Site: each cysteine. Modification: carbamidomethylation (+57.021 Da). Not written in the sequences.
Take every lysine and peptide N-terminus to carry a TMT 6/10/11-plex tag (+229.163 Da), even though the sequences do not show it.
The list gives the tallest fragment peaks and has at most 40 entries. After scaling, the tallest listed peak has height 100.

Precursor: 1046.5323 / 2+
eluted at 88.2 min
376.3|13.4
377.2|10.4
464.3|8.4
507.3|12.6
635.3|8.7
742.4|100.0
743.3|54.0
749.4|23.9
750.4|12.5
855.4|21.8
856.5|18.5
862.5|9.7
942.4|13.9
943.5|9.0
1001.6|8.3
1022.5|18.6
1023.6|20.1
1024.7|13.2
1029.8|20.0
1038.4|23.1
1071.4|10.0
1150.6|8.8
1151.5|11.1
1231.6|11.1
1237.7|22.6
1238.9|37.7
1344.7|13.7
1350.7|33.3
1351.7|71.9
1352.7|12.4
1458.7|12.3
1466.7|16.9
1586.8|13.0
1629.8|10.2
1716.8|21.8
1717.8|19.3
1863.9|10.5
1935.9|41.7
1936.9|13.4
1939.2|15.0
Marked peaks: 376.3 (y1) | 377.2 (b1) | 464.3 (b2) | 507.3 (y2) | 635.3 (y3) | 742.4 (b4) | 743.3 (b4 13C) | 749.4 (y4) | 750.4 (y4 13C) | 855.4 (b5) | 862.5 (y5) | 942.4 (b6) | 943.5 (b6 13C) | 1022.5 (y6) | 1150.6 (y7) | 1237.7 (y8) | 1350.7 (y9) | 1716.8 (b12) | 1717.8 (b12 13C)
Assignment: FSYDLSQCINQMK 0.99
Modified residues: only the fixed ones
Formula: C86[13C]8H148N20[15N]2O27S2
Theoretical neutral mass: 2091.0535 Da
Precursor mass error: -1.6 ppm
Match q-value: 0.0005
Protein's organism: Homo sapiens
Stretches of unproven order: Y3-D4

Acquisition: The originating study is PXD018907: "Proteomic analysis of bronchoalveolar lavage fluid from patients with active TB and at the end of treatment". Origin (species): Homo sapiens. Exploratory study of the host proteome in bronchoalveolar lavage fluid supernatant from tuberculosis patients, comparing active pretreatment TB cases with clinically cured patients at the end of standard 6-month therapy (one of whom later relapsed). All ten patient samples were multiplexed in a single TMT 10-plex set and fractionated into 10 fractions before LC-MS. Protein digestion was performed with trypsin. Tandem mass spectra were obtained on Orbitrap Fusion Lumos by means of CID fragmentation. MS2 resolution: low (0.5 m/z tolerance).